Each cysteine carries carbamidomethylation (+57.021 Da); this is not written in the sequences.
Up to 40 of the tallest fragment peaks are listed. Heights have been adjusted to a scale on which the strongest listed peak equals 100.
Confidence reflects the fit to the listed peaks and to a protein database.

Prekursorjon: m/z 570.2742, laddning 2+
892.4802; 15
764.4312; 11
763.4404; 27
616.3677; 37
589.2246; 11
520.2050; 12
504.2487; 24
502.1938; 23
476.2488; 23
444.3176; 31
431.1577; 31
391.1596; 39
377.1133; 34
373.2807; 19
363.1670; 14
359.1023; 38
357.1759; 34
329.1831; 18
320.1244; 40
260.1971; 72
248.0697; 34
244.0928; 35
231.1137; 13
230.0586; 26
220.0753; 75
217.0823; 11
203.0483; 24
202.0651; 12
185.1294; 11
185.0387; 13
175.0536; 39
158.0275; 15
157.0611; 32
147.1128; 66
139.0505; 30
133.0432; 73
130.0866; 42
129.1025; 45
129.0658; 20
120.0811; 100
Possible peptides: {"CSEFGDAIIK": "99%"}
Elemental formula: C49H78N12O17S
Mass error: +0.9 ppm
Cleavages seen: 7 of 9
Protein match: Isocitrate dehydrogenase [NADP] (icd, B4EVG5)
Species: Proteus mirabilis
Ion assignments: 147.1128 y1, 260.1971 y2, 373.2807 y3, 444.3176 y4, 616.3677 y6, 763.4404 y7, 892.4802 y8, 248.0697 b2, 377.1133 b3, 129.1025 y1-H2O, 130.0866 y1-NH3, 230.0586 b2-H2O, 359.1023 b3-H2O, 133.0432 a1, 220.0753 a2, 185.1294 internal-AI, 217.0823 internal-SE, 244.0928 internal-GDA, 320.1244 internal-FGD, 357.1759 internal-GDAI, 391.1596 internal-FGDA, 120.0811 imm(F)

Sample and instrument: The study covers Candida albicans and Proteus mirabilis HI4320. Sample conditions: strain: HI4320; medium: KBM cell culture medium; treatment: none (unconditioned medium); time: 5 h. Digested with trypsin. Instrument for these spectra: Q Exactive HF.